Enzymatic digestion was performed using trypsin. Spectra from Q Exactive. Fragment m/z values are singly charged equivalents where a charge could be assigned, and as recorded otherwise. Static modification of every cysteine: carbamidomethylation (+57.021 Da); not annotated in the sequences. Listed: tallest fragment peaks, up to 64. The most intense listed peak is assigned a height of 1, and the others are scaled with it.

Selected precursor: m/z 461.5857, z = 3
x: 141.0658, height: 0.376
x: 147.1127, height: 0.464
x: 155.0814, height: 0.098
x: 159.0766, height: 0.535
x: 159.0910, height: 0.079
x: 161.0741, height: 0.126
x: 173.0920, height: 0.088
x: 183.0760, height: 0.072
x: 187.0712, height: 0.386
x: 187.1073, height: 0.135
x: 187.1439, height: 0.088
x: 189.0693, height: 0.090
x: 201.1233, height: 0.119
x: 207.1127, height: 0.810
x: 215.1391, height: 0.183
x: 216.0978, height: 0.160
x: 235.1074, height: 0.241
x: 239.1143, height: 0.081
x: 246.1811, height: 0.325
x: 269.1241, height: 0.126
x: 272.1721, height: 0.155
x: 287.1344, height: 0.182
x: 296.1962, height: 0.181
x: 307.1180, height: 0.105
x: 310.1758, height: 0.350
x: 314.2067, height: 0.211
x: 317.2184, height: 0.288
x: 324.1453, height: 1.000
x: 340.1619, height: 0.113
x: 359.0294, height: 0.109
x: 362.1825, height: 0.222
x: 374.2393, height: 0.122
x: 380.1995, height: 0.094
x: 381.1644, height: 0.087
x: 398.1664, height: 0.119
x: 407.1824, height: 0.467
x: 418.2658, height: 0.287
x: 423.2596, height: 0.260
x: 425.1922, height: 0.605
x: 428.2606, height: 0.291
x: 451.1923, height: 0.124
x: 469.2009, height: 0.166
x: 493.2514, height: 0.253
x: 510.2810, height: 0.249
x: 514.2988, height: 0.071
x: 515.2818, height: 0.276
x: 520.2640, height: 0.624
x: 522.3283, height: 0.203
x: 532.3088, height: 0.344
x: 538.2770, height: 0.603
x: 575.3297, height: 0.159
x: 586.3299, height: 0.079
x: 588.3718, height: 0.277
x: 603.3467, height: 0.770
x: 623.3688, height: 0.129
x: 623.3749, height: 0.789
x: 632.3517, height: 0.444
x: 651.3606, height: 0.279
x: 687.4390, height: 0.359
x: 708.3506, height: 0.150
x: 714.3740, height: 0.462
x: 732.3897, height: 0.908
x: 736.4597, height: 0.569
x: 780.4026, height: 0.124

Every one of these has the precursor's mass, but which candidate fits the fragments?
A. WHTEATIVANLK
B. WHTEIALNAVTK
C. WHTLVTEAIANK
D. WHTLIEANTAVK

D, peptide WHTLIEANTAVK. Tally of matched b and y ions: 4 for A, 5 for B, 4 for C and 12 for D.

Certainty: very strong
Ions assigned:
147.1127 y1
246.1811 y2
317.2184 y3
418.2658 y4
532.3088 y5
603.3467 y6
732.3897 y7
324.1453 b2
425.1922 b3
538.2770 b4
651.3606 b5
780.4026 b6
201.1233 y4-NH3++
514.2988 y5-H2O
515.2818 y5-NH3
714.3740 y7-H2O
407.1824 b3-H2O
520.2640 b4-H2O
510.2810 a4
623.3688 a5
155.0814 internal-TA-H2O
173.0920 internal-TA
187.1439 internal-TL-CO
215.1391 internal-TL
216.0978 internal-NT
239.1143 internal-HT
269.1241 internal-ANT-H2O
287.1344 internal-ANT
159.0910 immonium W